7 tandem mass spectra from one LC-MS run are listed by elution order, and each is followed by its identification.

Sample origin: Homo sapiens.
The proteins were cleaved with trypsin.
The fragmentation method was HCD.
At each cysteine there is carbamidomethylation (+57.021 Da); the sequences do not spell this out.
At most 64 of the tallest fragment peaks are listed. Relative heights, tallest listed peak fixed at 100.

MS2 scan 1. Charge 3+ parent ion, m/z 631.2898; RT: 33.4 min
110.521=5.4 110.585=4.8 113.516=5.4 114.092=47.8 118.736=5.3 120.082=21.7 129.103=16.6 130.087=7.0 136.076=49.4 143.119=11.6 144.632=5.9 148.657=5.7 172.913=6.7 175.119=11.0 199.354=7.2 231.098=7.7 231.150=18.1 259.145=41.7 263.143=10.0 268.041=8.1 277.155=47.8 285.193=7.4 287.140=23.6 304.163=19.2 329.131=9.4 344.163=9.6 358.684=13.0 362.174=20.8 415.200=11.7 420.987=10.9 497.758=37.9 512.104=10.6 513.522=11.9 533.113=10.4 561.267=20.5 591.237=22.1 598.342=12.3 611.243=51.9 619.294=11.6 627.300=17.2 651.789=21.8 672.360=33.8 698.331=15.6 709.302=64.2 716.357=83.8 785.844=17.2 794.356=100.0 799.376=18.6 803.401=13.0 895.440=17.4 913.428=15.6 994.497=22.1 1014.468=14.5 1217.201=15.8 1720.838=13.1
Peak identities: 175.119 -> y1 +R, 304.163 -> y2 +E, 561.267 -> y5 +GAE, 698.331 -> y6 +H, 799.376 -> y7 +T, 913.428 -> y8 +N, 1014.468 -> y9 +T, 651.789 -> y12^2 +SSN, 709.302 -> y13^2 +D, 794.356 -> y15^2 +GI, 362.174 -> b3 +[Acetyl]-VYG, 415.200 -> y3-H2O, 287.140 -> b2-H2O, 344.163 -> b3-H2O, 785.844 -> b15-H2O^2, 114.092 -> a1, 277.155 -> a2, 136.076 -> imm(Y)
Proposed sequence: [Acetyl]-VYGIDSSNTNTHGAEER
Estimated probability: 99%
Alternatives: none
Formula: C77H118N24O32
Precursor error: +7.0 ppm
Protein match: Probable methyltransferase-like protein 25 (METTL25, Q8N6Q8)

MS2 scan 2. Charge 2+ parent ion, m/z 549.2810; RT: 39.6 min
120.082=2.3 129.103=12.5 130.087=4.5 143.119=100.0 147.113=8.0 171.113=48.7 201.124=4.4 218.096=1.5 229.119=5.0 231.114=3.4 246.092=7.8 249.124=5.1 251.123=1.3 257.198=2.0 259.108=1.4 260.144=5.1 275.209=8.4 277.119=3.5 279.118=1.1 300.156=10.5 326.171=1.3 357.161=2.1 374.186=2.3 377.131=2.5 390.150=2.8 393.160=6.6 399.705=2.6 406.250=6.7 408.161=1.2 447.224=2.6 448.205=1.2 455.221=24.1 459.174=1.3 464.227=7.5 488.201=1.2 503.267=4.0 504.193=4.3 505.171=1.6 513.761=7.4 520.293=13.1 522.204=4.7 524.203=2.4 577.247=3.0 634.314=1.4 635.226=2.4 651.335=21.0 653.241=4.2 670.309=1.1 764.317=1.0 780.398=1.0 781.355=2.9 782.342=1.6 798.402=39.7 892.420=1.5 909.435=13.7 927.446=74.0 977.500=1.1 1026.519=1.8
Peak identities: 147.113 -> y1 +K, 275.209 -> y2 +K, 406.250 -> y3 +M, 520.293 -> y4 +N, 651.335 -> y5 +M, 326.171 -> y5^2, 798.402 -> y6 +F, 399.705 -> y6^2, 927.446 -> y7 +E, 464.227 -> y7^2, 1026.519 -> y8 +V, 513.761 -> y8^2, 171.113 -> b2 +AV, 300.156 -> b3 +E, 447.224 -> b4 +F, 129.103 -> y1-H2O, 130.087 -> y1-NH3, 257.198 -> y2-H2O, 503.267 -> y4-NH3, 634.314 -> y5-NH3, 909.435 -> y7-H2O, 455.221 -> y7-H2O^2, 143.119 -> a2, 201.124 -> int. VE-CO, 218.096 -> int. MN-CO, 229.119 -> int. VE, 246.092 -> int. MN, 249.124 -> int. EF-CO, 251.123 -> int. FM-CO, 259.108 -> int. EF-H2O, 260.144 -> int. MK, 277.119 -> int. EF, 279.118 -> int. FM, 374.186 -> int. NMK, 377.131 -> int. MNM, 390.150 -> int. EFM-H2O, 393.160 -> int. FMN, 408.161 -> int. EFM, 522.204 -> int. EFMN, 524.203 -> int. FMNM, 120.082 -> imm(F)
Proposed sequence: AVEFMNMKK
Estimated probability: 99%
Alternatives: none
Formula: C48H80N12O13S2
Precursor error: +5.9 ppm
Protein match: Probable methyltransferase-like protein 25 (METTL25, Q8N6Q8)

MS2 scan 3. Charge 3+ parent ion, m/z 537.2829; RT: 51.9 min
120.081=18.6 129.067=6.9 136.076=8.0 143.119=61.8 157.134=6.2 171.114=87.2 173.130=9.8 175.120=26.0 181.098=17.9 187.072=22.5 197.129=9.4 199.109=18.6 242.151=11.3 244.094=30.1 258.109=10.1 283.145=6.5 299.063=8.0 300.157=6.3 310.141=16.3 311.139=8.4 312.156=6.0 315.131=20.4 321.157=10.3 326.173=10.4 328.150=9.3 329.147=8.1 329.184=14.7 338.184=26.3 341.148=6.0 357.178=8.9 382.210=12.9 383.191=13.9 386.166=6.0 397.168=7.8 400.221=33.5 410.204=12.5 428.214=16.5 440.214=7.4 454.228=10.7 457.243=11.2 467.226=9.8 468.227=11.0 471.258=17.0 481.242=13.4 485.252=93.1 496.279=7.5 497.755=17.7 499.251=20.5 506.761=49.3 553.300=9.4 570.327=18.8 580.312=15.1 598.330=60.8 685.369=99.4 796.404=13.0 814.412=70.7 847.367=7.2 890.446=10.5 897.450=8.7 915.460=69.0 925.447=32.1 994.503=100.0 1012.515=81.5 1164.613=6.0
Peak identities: 175.120 -> y1 +R, 338.184 -> y2 +Y, 485.252 -> y3 +F, 685.369 -> y5 +SL, 814.412 -> y6 +E, 915.460 -> y7 +T, 506.761 -> y8^2 +P, 171.114 -> b2 +VA, 242.151 -> b3 +A, 428.214 -> b5 +GQ[Deamidated], 321.157 -> y2-NH3, 468.227 -> y3-NH3, 796.404 -> y6-H2O, 897.450 -> y7-H2O, 497.755 -> y8-H2O^2, 1164.613 -> y10-H2O, 410.204 -> b5-H2O, 467.226 -> b6-H2O, 580.312 -> b7-H2O, 143.119 -> a2, 400.221 -> a5, 129.067 -> int. AG, 181.098 -> int. PT-H2O, 187.072 -> int. GQ[Deamidated], 199.109 -> int. PT, 244.094 -> int. GQ[Deamidated]G, 258.109 -> int. AGQ[Deamidated], 283.145 -> int. FY-CO, 300.157 -> int. Q[Deamidated]GL, 310.141 -> int. PTE-H2O, 311.139 -> int. FY, 315.131 -> int. AGQ[Deamidated]G, 328.150 -> int. PTE, 329.147 -> int. AAGQ[Deamidated], 357.178 -> int. GQ[Deamidated]GL, 120.081 -> imm(F), 136.076 -> imm(Y)
Proposed sequence: VAAGQ[Deamidated]GLPTESLFYR
Estimated probability: 99%
Alternatives: none
Formula: C73H112N18O23
Precursor error: +7.5 ppm
Protein match: Probable methyltransferase-like protein 25 (METTL25, Q8N6Q8)

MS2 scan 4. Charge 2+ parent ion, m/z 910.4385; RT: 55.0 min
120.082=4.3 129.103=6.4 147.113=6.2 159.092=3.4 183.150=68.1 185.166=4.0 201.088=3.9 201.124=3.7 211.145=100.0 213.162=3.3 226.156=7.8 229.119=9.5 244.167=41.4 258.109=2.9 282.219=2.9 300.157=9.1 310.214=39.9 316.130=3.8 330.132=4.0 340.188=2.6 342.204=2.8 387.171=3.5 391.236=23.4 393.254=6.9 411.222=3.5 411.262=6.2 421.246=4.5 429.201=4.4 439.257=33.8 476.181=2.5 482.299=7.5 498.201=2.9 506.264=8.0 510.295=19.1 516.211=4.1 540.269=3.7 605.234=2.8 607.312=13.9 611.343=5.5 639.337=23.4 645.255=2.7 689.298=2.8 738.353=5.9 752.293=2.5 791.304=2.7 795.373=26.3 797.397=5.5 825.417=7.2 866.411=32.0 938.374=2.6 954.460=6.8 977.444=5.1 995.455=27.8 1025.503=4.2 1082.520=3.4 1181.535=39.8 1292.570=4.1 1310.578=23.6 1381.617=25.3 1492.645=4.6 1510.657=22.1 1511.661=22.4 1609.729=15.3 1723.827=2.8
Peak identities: 147.113 -> y1 +K, 244.167 -> y2 +P, 391.236 -> y3 +F, 506.264 -> y4 +D, 607.312 -> y5 +T, 738.353 -> y6 +M, 795.373 -> y7 +G, 866.411 -> y8 +A, 995.455 -> y9 +E, 1181.535 -> y10 +W, 1310.578 -> y11 +E, 1381.617 -> y12 +A, 1510.657 -> y13 +E, 1609.729 -> y14 +V, 211.145 -> b2 +PL, 310.214 -> b3 +V, 439.257 -> b4 +E, 510.295 -> b5 +A, 639.337 -> b6 +E, 825.417 -> b7 +W, 954.460 -> b8 +E, 1025.503 -> b9 +A, 1082.520 -> b10 +G, 129.103 -> y1-H2O, 226.156 -> y2-H2O, 977.444 -> y9-H2O, 1292.570 -> y11-H2O, 1492.645 -> y13-H2O, 421.246 -> b4-H2O, 183.150 -> a2, 282.219 -> a3, 411.262 -> a4, 482.299 -> a5, 611.343 -> a6, 185.166 -> int. LV-CO, 201.088 -> int. EA, 201.124 -> int. VE-CO, 213.162 -> int. LV, 229.119 -> int. VE, 258.109 -> int. EAG, 300.157 -> int. VEA, 316.130 -> int. EW, 330.132 -> int. EAE, 342.204 -> int. LVE, 387.171 -> int. AEW, 429.201 -> int. VEAE, 516.211 -> int. EAEW, 120.082 -> imm(F), 159.092 -> imm(W), 1511.661 -> y13 M+1
Proposed sequence: PLVEAEWEAGMTDFPK
Estimated probability: 99%
Alternatives: none
Formula: C83H122N18O26S
Precursor error: +6.9 ppm
Protein match: Probable methyltransferase-like protein 25 (METTL25, Q8N6Q8)

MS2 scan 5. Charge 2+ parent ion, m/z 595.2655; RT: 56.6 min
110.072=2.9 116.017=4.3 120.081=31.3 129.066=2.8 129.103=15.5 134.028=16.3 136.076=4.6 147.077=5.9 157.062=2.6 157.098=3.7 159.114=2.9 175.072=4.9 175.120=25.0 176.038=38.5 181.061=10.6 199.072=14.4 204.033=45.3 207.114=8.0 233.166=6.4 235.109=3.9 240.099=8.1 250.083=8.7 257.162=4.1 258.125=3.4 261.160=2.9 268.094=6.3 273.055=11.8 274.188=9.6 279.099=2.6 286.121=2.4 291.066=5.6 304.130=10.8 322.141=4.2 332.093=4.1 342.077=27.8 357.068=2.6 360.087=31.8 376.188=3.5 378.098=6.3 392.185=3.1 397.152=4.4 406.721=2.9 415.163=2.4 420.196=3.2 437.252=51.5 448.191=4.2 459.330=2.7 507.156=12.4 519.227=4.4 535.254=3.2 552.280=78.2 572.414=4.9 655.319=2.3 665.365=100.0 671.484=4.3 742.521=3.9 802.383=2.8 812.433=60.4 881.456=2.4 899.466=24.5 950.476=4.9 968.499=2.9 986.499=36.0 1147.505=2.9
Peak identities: 175.120 -> y1 +R, 274.188 -> y2 +V, 437.252 -> y3 +Y, 552.280 -> y4 +D, 665.365 -> y5 +L, 812.433 -> y6 +F, 406.721 -> y6^2, 899.466 -> y7 +S, 986.499 -> y8 +S, 257.162 -> y2-NH3, 535.254 -> y4-NH3, 881.456 -> y7-H2O, 147.077 -> int. SS-CO, 157.062 -> int. SS-H2O, 175.072 -> int. SS, 207.114 -> int. SF-CO, 233.166 -> int. FL-CO, 235.109 -> int. SF, 261.160 -> int. FL, 279.099 -> int. DY, 304.130 -> int. SSF-H2O, 322.141 -> int. SSF, 376.188 -> int. FLD, 392.185 -> int. LDY, 120.081 -> imm(F), 136.076 -> imm(Y)
Proposed sequence: [Carbamyl]-CSSFLDYVR
Estimated probability: 90%
Alternatives: none
Formula: C51H76N14O17S
Precursor error: -5.8 ppm
Protein match: Probable methyltransferase-like protein 25 (METTL25, Q8N6Q8)

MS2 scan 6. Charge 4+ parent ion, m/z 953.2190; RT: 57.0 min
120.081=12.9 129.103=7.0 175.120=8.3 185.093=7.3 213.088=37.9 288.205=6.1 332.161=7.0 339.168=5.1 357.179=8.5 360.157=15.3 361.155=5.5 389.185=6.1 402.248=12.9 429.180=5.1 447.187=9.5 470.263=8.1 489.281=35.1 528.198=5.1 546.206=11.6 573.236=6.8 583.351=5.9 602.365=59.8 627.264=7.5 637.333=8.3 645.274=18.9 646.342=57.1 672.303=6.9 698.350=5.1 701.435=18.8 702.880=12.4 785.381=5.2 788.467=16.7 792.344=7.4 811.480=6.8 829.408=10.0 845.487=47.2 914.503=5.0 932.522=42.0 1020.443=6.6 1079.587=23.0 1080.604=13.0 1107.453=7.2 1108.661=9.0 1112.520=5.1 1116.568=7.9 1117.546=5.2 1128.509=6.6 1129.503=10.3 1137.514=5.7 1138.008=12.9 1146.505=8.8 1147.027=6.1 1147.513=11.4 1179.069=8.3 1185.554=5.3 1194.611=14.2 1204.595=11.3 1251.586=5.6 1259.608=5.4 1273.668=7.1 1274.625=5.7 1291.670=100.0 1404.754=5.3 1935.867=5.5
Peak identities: 175.120 -> y1 +R, 288.205 -> y2 +I, 402.248 -> y3 +N, 489.281 -> y4 +S, 602.365 -> y5 +I, 701.435 -> y6 +V, 788.467 -> y7 +S, 845.487 -> y8 +G, 932.522 -> y9 +S, 1079.587 -> y10 +F, 1194.611 -> y11 +D, 1291.670 -> y12 +P, 646.342 -> y12^2, 1404.754 -> y13 +L, 702.880 -> y13^2, 546.206 -> b5, 645.274 -> b6 +V, 792.344 -> b7 +F, 1020.443 -> b9 +NN, 1107.453 -> b10 +S, 1935.867 -> b17, 1146.505 -> b21^2, 1259.608 -> b23^2 +IL, 914.503 -> y9-H2O, 1273.668 -> y12-H2O, 637.333 -> y12-H2O^2, 528.198 -> b5-H2O, 627.264 -> b6-H2O, 1137.514 -> b21-H2O^2, 1138.008 -> b21-NH3^2, 185.093 -> int. SP, 213.088 -> int. PD, 357.179 -> int. PTSA, 360.157 -> int. PDF, 389.185 -> int. EKM, 447.187 -> int. PDFS, 470.263 -> int. PTSAI, 583.351 -> int. PTSAIL, 698.350 -> int. PTNQEK, 120.081 -> imm(F)
Proposed sequence: ADTEEVFNNSPTNQEKMPTSAILPDFSGSVISNIR picked at isotope +1
Estimated probability: 85%
Alternatives: something unlisted (confidence 15%)
Formula: C163H258N44O59S
Protein match: Probable methyltransferase-like protein 25 (METTL25, Q8N6Q8)

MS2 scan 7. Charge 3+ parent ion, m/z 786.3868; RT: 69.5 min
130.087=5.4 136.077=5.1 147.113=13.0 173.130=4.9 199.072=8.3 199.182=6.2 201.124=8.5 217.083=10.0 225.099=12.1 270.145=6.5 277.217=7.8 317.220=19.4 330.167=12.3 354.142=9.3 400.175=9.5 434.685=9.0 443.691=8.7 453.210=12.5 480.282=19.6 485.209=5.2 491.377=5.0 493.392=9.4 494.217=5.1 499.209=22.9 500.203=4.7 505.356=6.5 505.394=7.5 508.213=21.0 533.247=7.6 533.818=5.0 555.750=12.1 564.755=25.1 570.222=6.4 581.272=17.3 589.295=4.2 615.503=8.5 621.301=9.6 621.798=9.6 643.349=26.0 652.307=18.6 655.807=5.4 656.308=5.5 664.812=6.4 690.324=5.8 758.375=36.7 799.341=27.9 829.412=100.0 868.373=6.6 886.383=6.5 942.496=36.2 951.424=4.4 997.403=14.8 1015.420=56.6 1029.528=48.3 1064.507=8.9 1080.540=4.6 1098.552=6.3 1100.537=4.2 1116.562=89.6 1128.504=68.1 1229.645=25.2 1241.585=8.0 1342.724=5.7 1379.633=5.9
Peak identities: 147.113 -> y1 +K, 317.220 -> y3 +GI, 480.282 -> y4 +Y, 643.349 -> y5 +Y, 758.375 -> y6 +D, 829.412 -> y7 +A, 942.496 -> y8 +I, 1029.528 -> y9 +S, 1116.562 -> y10 +S, 1229.645 -> y11 +I, 1342.724 -> y12 +L, 225.099 -> b2 +SH, 354.142 -> b3 +E, 453.210 -> b4 +V, 581.272 -> b5 +Q, 652.307 -> b6 +A, 799.341 -> b7 +M[Oxidation], 400.175 -> b7^2, 886.383 -> b8 +S, 443.691 -> b8^2, 1015.420 -> b9 +E, 508.213 -> b9^2, 1128.504 -> b10 +L, 564.755 -> b10^2, 1241.585 -> b11 +I, 621.301 -> b11^2, 664.812 -> b12^2 +S, 130.087 -> y1-NH3, 1098.552 -> y10-H2O, 434.685 -> b8-H2O^2, 951.424 -> b9-CH4SO, 997.403 -> b9-H2O, 499.209 -> b9-H2O^2, 1064.507 -> b10-CH4SO, 555.750 -> b10-H2O^2, 655.807 -> b12-H2O^2, 173.130 -> int. IS-CO, 199.072 -> int. SE-H2O, 201.124 -> int. IS, 217.083 -> int. SE, 330.167 -> int. SEL, 136.077 -> imm(Y), 621.798 -> b11^2 M+1, 656.308 -> b12-H2O^2 M+1
Proposed sequence: SHEVQAM[Oxidation]SELISSIADYYGIK
Estimated probability: 99%
Alternatives: none
Formula: C103H161N25O36S
Precursor error: +5.5 ppm
Protein match: Probable methyltransferase-like protein 25 (METTL25, Q8N6Q8)